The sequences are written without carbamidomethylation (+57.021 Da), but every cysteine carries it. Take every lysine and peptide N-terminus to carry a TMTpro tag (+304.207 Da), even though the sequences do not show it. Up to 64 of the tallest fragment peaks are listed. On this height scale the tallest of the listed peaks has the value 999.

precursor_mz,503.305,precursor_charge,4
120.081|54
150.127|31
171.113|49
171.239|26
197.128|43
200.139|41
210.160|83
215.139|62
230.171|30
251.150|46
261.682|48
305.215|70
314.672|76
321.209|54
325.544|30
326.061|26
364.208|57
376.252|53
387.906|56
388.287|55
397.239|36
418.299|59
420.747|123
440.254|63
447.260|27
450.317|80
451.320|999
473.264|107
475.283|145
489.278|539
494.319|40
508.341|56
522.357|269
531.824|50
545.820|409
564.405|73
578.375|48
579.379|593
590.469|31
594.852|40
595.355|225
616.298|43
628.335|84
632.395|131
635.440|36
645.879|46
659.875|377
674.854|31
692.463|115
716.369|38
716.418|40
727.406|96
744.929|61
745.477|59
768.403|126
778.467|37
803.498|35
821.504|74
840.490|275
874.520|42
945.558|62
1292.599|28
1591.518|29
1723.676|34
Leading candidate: AHDVLHLVELGAK [confident]
Elemental formula: C79[13C]14H154N20[15N]4O24 | Calculated mass: 2009.1919 Da | Intensity explained: 70% | Protein match: 8-oxo-dGDP phosphatase NUDT18 (Nudt18, Q3U2V3) | Protein positions: 156-168 | Protein's organism: Mus musculus | Measured neutral mass: 2009.191 Da | Order taken from the database: H2-D3
Assignments: 451.320 -> y1; 522.357 -> y2; 261.682 -> y2 2+; 579.379 -> y3; 692.463 -> y4; 821.504 -> y5; 376.252 -> b1; 628.335 -> b3; 314.672 -> b3 2+; 727.406 -> b4; 364.208 -> b4 2+; 840.490 -> b5; 420.747 -> b5 2+; 489.278 -> b6 2+; 545.820 -> b7 2+; 595.355 -> b8 2+; 397.239 -> b8 3+; 659.875 -> b9 2+; 440.254 -> b9 3+; 716.418 -> b10 2+; 744.929 -> b11 2+; 803.498 -> y5-H2O; 171.113 -> internal LG; 251.150 -> internal LH; 305.215 -> tag ion

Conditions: Sample: Mus musculus. The sample: extract: streptavidin-enriched biotinylated proteins; fraction: fraction 7. Digestion enzyme: trypsin. MS/MS fragmentation: HCD.